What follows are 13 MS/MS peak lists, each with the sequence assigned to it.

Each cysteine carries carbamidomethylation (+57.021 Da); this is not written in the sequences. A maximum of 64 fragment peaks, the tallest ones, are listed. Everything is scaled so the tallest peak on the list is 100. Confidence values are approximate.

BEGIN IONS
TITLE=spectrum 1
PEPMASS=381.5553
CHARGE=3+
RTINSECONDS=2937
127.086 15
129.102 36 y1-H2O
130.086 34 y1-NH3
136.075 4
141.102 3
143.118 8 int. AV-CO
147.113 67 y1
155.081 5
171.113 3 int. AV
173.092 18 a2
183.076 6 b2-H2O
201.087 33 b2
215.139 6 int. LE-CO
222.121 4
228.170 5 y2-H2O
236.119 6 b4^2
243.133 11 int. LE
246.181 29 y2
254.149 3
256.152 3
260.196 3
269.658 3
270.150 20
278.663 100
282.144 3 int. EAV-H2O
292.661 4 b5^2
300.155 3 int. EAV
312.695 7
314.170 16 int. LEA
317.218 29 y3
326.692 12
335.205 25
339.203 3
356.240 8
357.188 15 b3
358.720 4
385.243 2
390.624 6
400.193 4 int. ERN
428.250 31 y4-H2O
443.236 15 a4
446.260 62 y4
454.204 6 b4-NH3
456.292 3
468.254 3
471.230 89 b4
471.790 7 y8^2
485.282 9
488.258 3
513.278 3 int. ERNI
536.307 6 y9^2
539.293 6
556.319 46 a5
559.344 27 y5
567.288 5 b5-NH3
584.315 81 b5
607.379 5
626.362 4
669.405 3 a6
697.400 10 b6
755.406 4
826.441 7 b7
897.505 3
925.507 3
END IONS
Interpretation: AERNILEAVK
ID confidence: 99%
Elemental formula: C49H87N15O16
Mass error: -1.3 ppm
Protein's organism: Trichoplusia ni
Order not fixed by the main ion series: none

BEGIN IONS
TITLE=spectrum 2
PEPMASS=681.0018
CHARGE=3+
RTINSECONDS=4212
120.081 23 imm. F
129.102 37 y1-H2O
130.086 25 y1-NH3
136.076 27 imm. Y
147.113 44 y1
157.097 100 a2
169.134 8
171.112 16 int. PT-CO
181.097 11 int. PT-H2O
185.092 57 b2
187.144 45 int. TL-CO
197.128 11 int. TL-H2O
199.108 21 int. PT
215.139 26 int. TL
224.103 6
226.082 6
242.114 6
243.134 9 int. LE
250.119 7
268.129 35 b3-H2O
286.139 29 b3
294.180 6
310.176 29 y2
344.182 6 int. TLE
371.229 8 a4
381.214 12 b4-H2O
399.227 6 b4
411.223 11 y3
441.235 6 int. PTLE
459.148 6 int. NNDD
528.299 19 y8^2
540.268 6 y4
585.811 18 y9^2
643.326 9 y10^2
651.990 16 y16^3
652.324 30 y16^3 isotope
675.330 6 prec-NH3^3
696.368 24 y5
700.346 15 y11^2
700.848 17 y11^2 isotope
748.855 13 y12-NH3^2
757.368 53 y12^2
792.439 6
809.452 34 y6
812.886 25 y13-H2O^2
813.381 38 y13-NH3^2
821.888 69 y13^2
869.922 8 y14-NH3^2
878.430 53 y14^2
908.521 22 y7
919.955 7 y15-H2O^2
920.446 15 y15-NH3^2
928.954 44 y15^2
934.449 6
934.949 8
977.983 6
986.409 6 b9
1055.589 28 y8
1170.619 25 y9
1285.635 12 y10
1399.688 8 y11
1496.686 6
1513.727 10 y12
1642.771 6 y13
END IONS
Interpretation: SPTLENNDDFVLRETYK
ID confidence: 99%
Elemental formula: C89H137N23O32
Mass error: +1.7 ppm
Protein's organism: Trichoplusia ni
Order not fixed by the main ion series: none

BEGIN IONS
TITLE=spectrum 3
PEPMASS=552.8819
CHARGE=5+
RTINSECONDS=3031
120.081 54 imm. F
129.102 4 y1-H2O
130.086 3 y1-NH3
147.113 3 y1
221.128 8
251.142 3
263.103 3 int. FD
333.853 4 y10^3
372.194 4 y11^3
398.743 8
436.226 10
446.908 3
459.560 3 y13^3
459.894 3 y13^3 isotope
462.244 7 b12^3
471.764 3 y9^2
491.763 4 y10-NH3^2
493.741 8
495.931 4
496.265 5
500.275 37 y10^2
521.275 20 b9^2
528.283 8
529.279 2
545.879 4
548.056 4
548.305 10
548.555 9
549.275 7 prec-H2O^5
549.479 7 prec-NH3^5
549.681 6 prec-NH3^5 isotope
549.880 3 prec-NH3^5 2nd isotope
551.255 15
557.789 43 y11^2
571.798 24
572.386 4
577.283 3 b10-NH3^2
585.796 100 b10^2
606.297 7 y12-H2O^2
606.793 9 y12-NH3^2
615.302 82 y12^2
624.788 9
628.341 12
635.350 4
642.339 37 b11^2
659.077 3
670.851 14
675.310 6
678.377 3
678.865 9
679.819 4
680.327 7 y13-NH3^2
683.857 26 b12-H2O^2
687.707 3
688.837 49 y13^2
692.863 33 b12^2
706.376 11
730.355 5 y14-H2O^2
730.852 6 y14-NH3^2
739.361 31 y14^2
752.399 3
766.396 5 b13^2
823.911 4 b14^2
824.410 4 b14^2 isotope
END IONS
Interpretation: DSRAVIRENELTFDDGANRGGRPSK
ID confidence: 90%
Elemental formula: C113H186N40O41
Mass error: +1.2 ppm
Protein's organism: Trichoplusia ni
Order not fixed by the main ion series: D1-N9, A17-S24

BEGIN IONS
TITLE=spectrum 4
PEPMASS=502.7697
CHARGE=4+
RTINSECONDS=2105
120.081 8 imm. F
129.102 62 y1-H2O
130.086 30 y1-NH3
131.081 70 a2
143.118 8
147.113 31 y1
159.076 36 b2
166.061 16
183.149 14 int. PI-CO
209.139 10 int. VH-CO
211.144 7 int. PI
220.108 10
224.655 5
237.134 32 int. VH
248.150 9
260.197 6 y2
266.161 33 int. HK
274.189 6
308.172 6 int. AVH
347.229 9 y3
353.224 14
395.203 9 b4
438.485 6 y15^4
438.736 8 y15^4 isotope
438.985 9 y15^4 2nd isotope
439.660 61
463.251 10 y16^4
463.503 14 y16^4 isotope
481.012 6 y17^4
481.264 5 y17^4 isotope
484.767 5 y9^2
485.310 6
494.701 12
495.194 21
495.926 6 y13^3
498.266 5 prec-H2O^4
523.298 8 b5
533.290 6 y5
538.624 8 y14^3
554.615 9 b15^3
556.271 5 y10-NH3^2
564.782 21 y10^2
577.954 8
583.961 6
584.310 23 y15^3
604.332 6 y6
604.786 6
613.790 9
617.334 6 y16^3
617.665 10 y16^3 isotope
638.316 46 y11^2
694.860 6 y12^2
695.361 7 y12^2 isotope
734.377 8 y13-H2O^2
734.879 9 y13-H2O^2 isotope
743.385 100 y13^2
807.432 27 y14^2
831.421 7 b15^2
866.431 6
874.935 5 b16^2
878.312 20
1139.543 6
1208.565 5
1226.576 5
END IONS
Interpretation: SAVHKPIFCARHAGESLK
ID confidence: 99%
Elemental formula: C88H142N28O24S
Mass error: +1.2 ppm
Protein's organism: Trichoplusia ni
Order not fixed by the main ion series: A10-H12, G14-E15

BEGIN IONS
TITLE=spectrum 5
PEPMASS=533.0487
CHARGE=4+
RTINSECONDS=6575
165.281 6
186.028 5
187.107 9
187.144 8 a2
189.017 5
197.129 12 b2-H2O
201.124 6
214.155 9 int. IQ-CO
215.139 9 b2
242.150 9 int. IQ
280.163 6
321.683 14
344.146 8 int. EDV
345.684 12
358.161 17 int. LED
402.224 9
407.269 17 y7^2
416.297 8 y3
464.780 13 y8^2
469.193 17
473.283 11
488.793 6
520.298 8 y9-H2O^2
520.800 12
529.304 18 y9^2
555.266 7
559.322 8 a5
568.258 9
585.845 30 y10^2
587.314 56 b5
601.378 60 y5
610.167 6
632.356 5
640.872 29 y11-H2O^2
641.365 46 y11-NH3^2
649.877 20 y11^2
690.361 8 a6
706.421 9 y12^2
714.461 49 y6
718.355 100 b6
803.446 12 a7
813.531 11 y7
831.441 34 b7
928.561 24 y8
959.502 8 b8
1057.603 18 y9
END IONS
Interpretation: TLRSEMIQLEDVLGQLRK
ID confidence: 99%
Elemental formula: C91H161N27O29S
Mass error: -0.8 ppm
Protein's organism: Trichoplusia ni
Order not fixed by the main ion series: T1-L2, R3-E5, G14-Q15, L16-K18

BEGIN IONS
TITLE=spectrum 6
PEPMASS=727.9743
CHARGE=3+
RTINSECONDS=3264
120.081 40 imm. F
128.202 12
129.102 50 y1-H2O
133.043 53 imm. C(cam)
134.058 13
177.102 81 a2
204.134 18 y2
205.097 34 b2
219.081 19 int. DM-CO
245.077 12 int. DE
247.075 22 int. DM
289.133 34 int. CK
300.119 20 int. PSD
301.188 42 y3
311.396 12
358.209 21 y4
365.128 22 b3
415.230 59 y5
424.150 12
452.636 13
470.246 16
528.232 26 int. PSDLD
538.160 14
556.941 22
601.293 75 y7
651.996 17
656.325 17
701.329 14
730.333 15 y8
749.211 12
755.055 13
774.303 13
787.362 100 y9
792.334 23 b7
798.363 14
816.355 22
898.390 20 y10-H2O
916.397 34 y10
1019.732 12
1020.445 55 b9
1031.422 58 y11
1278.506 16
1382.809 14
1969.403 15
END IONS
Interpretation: GFCKPSDLDMDEGEGEGGPGK
ID confidence: 99%
Elemental formula: C89H136N24O36S2
Mass error: +0.9 ppm
Protein's organism: Trichoplusia ni
Order not fixed by the main ion series: G1-F2, K4-D7, L8-D9, G15-E16, G20-K21

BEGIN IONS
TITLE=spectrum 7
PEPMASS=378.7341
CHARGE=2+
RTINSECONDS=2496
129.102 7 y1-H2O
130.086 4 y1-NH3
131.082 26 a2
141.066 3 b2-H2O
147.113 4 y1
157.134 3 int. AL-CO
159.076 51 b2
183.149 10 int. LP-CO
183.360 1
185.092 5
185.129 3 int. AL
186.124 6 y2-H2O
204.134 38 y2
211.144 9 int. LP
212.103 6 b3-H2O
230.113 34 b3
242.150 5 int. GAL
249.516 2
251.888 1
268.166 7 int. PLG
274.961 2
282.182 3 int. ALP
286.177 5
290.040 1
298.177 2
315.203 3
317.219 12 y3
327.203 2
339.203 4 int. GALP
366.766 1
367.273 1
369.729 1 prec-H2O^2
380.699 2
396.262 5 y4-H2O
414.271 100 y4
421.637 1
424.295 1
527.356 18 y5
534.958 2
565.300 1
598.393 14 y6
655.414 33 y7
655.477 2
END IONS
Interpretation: TGALPLGK
ID confidence: 99%
Elemental formula: C34H61N9O10
Mass error: -0.6 ppm
Protein's organism: Trichoplusia ni
Order not fixed by the main ion series: none

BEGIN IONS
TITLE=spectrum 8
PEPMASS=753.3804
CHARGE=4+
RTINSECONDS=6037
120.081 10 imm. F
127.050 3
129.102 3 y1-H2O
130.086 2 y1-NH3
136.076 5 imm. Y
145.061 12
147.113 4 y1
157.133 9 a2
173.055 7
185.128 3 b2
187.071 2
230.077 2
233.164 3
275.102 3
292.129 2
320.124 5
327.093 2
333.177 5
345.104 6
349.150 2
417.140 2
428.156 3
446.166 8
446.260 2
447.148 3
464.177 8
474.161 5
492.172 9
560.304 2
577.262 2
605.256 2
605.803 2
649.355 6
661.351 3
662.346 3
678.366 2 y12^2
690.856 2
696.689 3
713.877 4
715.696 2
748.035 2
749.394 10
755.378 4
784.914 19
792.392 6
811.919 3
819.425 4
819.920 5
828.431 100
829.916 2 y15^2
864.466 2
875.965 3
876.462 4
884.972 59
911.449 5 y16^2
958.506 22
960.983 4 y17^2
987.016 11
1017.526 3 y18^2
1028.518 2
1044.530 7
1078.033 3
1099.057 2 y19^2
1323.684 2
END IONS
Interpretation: ALGELDNTYLVYTSDHGYHLGQFGLVK
ID confidence: 90%
Elemental formula: C138H204N34O42
Mass error: +1.7 ppm
Protein's organism: Trichoplusia ni
Order not fixed by the main ion series: A1-L2, G3-T8, T13-D15, H16-V26

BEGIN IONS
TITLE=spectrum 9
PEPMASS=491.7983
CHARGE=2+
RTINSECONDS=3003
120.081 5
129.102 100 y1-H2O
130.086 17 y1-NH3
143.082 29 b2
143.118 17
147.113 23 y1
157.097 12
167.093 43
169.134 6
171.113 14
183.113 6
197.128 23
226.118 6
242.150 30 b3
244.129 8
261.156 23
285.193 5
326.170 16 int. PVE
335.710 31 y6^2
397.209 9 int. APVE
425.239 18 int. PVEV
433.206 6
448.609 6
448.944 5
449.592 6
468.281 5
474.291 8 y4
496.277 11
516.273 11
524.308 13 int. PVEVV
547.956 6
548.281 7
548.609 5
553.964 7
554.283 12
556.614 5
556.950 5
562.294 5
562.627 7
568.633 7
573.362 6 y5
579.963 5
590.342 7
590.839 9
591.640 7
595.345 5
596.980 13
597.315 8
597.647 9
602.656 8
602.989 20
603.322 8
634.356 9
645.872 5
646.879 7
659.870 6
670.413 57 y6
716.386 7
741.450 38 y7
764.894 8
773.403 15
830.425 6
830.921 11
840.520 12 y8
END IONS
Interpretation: AAVAPVEVVK
ID confidence: 99%
Elemental formula: C45H79N11O13
Mass error: -3.9 ppm
Protein's organism: Trichoplusia ni
Order not fixed by the main ion series: E7-V9

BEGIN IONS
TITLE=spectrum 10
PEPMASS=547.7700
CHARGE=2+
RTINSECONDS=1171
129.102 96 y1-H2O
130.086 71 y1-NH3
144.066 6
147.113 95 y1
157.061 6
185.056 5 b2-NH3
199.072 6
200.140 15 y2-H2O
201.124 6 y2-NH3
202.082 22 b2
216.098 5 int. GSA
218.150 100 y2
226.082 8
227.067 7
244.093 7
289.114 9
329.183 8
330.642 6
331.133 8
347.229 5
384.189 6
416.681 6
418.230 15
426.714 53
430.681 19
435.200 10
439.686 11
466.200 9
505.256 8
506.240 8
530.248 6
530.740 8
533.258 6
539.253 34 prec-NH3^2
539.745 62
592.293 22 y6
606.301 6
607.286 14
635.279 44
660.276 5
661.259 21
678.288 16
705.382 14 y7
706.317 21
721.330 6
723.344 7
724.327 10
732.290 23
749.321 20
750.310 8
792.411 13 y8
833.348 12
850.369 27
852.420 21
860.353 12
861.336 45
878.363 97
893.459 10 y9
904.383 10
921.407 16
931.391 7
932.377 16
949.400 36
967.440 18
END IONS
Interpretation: SNTSITEGSAK
ID confidence: 99%
Elemental formula: C43H75N13O20
Mass error: +0.3 ppm
Order not fixed by the main ion series: S1-N2, T6-S9

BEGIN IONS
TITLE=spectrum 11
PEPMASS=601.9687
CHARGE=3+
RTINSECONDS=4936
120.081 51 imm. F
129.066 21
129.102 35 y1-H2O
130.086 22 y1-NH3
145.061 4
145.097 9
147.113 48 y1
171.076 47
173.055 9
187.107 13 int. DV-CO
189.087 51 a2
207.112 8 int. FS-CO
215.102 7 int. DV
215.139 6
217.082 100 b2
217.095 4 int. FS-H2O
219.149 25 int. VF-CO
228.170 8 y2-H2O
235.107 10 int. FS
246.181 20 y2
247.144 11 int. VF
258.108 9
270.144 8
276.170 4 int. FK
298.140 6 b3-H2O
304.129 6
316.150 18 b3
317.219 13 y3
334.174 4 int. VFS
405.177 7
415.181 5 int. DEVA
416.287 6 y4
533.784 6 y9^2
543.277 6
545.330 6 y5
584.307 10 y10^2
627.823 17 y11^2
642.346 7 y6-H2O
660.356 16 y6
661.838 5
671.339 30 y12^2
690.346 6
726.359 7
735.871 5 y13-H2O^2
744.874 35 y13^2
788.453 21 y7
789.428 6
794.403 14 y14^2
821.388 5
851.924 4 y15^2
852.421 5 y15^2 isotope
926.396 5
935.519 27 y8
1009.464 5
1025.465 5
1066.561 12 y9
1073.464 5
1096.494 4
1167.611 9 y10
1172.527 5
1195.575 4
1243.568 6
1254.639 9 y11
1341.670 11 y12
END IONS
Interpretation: TDVFSSTMFKDEVAVK
ID confidence: 99%
Elemental formula: C80H126N18O27S
Mass error: +4.6 ppm
Protein's organism: Trichoplusia ni
Order not fixed by the main ion series: none

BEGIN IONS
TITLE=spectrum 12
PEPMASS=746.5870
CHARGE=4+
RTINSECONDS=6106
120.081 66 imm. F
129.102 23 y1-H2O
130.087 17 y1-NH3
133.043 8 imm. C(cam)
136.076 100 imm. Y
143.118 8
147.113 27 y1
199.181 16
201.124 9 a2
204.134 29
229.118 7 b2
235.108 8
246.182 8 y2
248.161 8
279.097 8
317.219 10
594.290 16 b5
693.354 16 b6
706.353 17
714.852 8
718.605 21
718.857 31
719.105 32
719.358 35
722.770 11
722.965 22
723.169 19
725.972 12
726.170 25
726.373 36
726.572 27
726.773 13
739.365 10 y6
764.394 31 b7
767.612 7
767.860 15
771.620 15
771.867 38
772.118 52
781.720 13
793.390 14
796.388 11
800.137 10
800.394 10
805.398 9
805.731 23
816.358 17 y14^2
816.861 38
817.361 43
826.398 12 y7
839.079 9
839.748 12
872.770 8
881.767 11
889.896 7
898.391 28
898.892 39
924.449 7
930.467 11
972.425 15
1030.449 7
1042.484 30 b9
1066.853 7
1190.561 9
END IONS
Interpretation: DLIHDVAYDFYGERMATCSSDQYVK
ID confidence: 90%
Elemental formula: C130H191N33O44S2
Mass error: +0.8 ppm
Protein's organism: Trichoplusia ni
Order not fixed by the main ion series: D1-L2, I3-D5, Y8-D9, F10-Y11, G12-C18, S20-Y23

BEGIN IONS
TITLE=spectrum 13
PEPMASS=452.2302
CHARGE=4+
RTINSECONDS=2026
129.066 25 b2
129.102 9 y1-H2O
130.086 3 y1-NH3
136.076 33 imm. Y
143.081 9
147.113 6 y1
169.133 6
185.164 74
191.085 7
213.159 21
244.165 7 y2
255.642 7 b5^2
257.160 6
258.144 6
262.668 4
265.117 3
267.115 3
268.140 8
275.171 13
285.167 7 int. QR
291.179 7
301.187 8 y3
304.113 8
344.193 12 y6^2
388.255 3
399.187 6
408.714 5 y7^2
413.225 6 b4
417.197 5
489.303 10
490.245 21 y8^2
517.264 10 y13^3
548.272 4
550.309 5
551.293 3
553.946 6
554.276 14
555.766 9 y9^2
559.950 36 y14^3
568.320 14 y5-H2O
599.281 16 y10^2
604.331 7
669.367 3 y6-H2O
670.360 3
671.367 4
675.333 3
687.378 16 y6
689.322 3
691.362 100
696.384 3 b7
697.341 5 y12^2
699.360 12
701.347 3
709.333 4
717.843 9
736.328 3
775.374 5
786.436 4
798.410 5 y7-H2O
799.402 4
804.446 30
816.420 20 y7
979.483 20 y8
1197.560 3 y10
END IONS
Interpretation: GAQRPVSMYETREGPK
ID confidence: 99%
Elemental formula: C76H124N24O25S
Mass error: +1.5 ppm
Protein's organism: Trichoplusia ni
Order not fixed by the main ion series: G1-A2, T11-E13

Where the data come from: Material from Trichoplusia ni was analysed. Conditions of this sample: strain: High Five cells; material: purified recombinant human UBR4/KCMF1/CALM1 complex with copurified insect proteins; extract: HisTrap affinity and size-exclusion purification. Proteolysis: trypsin. Fragmentation by HCD; spectra measured on Orbitrap Exploris 480.